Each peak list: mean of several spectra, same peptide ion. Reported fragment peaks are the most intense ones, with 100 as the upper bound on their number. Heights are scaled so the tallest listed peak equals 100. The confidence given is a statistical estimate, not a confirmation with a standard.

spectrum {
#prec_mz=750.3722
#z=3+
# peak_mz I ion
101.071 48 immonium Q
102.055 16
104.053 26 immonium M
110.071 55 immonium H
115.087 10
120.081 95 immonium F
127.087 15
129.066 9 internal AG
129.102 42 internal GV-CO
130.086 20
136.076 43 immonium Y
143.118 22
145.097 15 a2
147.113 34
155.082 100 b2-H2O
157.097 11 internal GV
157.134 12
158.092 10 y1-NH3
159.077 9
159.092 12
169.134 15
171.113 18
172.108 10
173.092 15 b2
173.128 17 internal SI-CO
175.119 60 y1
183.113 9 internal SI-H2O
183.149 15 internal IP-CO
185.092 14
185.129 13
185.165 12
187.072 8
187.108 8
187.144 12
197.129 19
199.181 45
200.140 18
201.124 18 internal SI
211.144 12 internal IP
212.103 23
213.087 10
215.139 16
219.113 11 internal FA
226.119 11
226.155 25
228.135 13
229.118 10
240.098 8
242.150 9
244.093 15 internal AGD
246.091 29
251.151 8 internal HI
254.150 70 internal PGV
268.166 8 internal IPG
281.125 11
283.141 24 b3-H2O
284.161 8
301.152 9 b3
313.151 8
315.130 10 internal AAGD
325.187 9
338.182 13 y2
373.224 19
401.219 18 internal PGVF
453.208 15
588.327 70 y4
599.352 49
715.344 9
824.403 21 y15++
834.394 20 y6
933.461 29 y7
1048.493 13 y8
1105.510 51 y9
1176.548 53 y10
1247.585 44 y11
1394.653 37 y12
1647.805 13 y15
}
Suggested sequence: ATQTSIPGVFAAGDVMDHIYR
Estimated confidence: 0.99
Calculated monoisotopic mass: 2248.0947 Da; Intensity explained: 65%; Bond coverage: 13 of 20; Protein: Thioredoxin reductase (trxB, P0A9P4); Residues: 274-294; Species: Escherichia coli; Order not fixed by the main ion series: A1-T2, T4-I6, P7-V9, M16-D17, H18-I19

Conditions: Taxon: Escherichia coli. Fragmentation type: HCD.